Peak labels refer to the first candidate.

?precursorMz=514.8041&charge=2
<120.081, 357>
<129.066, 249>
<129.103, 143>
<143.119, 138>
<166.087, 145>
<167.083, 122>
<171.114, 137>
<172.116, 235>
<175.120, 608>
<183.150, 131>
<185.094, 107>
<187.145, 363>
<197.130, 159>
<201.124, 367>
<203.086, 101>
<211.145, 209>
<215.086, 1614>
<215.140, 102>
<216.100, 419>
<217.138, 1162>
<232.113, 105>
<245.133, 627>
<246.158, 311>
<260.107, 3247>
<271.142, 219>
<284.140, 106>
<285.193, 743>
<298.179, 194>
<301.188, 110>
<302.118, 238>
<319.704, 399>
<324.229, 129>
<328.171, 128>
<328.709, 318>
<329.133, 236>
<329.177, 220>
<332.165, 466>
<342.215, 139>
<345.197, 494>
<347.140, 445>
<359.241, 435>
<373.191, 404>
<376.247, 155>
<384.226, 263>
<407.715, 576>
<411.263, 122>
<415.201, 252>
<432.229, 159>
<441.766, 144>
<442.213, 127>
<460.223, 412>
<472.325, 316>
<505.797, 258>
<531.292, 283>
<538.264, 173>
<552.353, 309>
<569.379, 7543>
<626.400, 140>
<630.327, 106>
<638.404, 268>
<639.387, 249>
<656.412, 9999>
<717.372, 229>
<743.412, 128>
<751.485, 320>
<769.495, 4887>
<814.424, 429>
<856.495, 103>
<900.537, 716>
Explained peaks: 129.066 b2, 167.083 int. SP-H2O, 175.120 y1, 183.150 int. PL-CO, 185.094 int. SP, 201.124 int. LS, 203.086 int. AM, 211.145 int. PL, 217.138 int. ML-CO, 232.113 a3, 245.133 int. ML, 246.158 y2, 260.107 b3, 285.193 y5²⁺, 298.179 int. LSP, 319.704 y6-H2O²⁺, 324.229 int. PLL, 328.709 y6²⁺, 332.165 int. MLS, 342.215 y3-NH3, 345.197 a4, 359.241 y3, 373.191 b4, 376.247 y7-H2O²⁺, 411.263 int. LSPL, 432.229 a5, 441.766 y8-H2O²⁺, 442.213 b5-H2O, 460.223 b5, 472.325 y4, 505.797 p-H2O²⁺, 552.353 y5-NH3, 569.379 y5, 638.404 y6-H2O, 639.387 y6-NH3, 656.412 y6, 751.485 y7-H2O, 769.495 y7, 900.537 y8
Potential peptides: {"GAMLSPLLAR": "very strong"}
Formula: C45H81N13O12S
Monoisotopic mass: 1027.5848 Da
Mass error: +8.6 ppm
Share of listed intensity explained: 82%
Cleavages seen: 8 of 9
Protein's organism: Homo sapiens
Neutral mass: 1027.594 Da
Order not shown by the fragments: G1-A2

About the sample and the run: Sample species: Homo sapiens. Ions fragmented via HCD.